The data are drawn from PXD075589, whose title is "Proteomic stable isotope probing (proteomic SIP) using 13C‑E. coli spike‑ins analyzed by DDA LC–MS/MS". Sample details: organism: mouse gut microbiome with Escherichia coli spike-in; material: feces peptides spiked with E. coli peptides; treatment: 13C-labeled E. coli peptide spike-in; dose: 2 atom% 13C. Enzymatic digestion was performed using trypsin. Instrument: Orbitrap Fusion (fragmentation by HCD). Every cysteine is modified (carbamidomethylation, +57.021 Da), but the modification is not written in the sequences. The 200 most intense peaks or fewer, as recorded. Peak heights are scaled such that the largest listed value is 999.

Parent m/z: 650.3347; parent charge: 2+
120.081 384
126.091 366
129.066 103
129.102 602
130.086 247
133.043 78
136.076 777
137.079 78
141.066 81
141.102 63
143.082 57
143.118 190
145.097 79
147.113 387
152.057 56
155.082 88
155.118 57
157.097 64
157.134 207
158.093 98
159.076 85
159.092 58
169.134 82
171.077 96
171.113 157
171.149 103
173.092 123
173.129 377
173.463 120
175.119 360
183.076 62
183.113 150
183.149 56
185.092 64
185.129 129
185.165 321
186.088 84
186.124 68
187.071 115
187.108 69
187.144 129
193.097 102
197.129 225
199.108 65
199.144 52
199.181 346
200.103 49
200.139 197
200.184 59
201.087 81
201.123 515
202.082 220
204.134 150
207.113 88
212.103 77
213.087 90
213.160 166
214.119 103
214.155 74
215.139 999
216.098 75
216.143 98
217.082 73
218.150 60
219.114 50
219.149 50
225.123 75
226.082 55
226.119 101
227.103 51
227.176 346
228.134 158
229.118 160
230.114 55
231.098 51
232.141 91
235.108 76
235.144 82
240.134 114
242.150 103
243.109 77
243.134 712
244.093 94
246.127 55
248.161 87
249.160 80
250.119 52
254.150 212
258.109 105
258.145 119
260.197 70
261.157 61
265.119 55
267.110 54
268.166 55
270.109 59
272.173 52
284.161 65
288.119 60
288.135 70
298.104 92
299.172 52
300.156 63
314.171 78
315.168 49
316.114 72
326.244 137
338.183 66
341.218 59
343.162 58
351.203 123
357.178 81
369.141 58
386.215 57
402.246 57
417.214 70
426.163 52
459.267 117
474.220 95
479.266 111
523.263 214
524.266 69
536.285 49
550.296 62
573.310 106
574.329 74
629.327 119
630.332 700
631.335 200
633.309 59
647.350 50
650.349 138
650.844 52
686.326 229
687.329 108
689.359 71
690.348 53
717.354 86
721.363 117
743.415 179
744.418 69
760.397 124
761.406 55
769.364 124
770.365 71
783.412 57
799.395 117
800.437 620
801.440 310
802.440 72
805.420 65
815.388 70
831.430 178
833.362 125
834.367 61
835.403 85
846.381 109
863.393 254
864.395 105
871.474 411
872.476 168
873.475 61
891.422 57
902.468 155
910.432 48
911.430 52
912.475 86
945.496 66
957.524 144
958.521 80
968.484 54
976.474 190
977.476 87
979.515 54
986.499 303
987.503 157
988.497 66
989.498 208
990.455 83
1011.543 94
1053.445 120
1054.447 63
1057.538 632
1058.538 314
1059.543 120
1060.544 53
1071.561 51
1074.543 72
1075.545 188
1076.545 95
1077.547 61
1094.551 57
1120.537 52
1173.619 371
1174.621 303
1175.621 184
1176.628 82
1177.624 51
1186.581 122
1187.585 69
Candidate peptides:
  IEADAGLGNGGLGR - 99%
Modified residues: none | Chemical formula: C53H90N18O20 | Share of listed intensity explained: 30% | Bond coverage: 12 of 13 | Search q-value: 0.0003 | Precursor neutral mass: 1298.655 Da | Stretches of unproven order: G11-L12
Peak assignments: 158.093 is y1-NH3; 175.119 is y1; 215.139 is a2; 216.143 is a2 M+1; 225.123 is b2-H2O; 228.134 is internal GLG; 232.141 is y2; 242.150 is internal AGL; 243.134 is b2; 244.093 is internal DAG; 258.109 is internal ADA; 298.104 is internal EAD-H2O; 299.172 is internal AGLG; 314.171 is b3; 316.114 is internal EAD; 357.178 is internal DAGL; 402.246 is y4; 459.267 is y5; 573.310 is y6; 630.332 is y7; 631.335 is y7 M+1; 743.415 is y8; 744.418 is y8 M+1; 783.412 is y9-NH3; 800.437 is y9; 801.440 is y9 M+1; 802.440 is y9 M+2; 871.474 is y10; 872.476 is y10 M+1; 873.475 is y10 M+2; 968.484 is y11-H2O; 986.499 is y11; 987.503 is y11 M+1; 1057.538 is y12; 1058.538 is y12 M+1; 1059.543 is y12 M+2; 1060.544 is y12 M+3; 1186.581 is y13; 1187.585 is y13 M+1